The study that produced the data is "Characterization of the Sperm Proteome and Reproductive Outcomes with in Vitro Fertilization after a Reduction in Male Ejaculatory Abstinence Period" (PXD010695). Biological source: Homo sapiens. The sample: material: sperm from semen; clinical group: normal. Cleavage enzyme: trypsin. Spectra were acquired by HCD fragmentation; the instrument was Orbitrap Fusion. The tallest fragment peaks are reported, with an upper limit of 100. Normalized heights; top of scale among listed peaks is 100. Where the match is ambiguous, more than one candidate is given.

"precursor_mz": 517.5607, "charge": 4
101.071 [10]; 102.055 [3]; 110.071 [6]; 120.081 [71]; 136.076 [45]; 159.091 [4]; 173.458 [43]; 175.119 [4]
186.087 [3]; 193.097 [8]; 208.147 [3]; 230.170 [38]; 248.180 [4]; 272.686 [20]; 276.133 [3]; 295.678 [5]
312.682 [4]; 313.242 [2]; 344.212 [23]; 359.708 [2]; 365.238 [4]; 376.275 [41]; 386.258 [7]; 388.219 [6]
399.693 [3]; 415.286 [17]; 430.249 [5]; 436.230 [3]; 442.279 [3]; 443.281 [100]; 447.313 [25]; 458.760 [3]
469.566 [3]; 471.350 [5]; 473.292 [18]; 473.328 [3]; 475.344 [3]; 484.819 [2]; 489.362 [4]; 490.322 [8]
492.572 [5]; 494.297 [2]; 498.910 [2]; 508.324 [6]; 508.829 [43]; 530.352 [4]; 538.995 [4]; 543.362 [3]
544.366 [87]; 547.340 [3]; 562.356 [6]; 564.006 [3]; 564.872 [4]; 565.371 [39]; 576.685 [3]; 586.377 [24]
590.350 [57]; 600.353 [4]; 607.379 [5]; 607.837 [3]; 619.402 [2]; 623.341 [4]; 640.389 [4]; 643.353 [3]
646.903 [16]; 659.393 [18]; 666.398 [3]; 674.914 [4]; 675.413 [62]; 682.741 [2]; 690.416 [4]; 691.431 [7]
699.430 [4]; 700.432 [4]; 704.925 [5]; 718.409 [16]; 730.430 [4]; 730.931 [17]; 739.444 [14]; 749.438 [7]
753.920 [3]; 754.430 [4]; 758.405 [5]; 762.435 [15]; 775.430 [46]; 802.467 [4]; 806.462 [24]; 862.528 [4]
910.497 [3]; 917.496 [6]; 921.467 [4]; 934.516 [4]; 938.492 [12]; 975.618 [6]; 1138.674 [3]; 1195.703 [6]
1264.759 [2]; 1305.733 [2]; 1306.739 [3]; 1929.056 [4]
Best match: [TMT6plex]-NVFQGYLK[TMT6plex]DPAK[TMT6plex], probability 0.99
Monoisotopic mass: 2066.2133 Da
Share of listed intensity explained: 76%
Protein match: Long-chain-fatty-acid--CoA ligase 1 (ACSL1, P33121)
Location: 514-525
Organism: Homo sapiens
Peptide ends: one end was not made by the enzyme
Peak labels: 101.071 [immonium Q] | 120.081 [immonium F] | 136.076 [immonium Y] | 186.087 [internal-QG] | 230.170 [cleaved tag] | 272.686 [y(3)(2+)] | 276.133 [internal-FQ] | 344.212 [b(1)] | 376.275 [y(1)] | 415.286 [a(2)] | 443.281 [b(2)] | 447.313 [y(2)] | 471.350 [internal-LK[TMT6plex]] | 473.292 [internal-K[TMT6plex]D] | 508.829 [y(5)(2+)] | 544.366 [y(3)] | 562.356 [a(3)] | 565.371 [y(6)(2+)] | 586.377 [internal-LK[TMT6plex]D] | 590.350 [b(3)] | 646.903 [y(7)(2+)] | 659.393 [y(4)] | 675.413 [y(8)(2+)] | 690.416 [a(4)] | 691.431 [internal-GYLK[TMT6plex]] | 704.925 [b(8)(2+)] | 718.409 [b(4)] | 730.430 [y(9)-18(2+)] | 730.931 [y(9)-17(2+)] | 739.444 [y(9)(2+)] | 749.438 [internal-YLK[TMT6plex]D] | 753.920 [b(9)-17(2+)] | 758.405 [b(5)-17] | 762.435 [b(9)(2+)] | 775.430 [b(5)] | 910.497 [a(6)] | 921.467 [b(6)-17] | 938.492 [b(6)]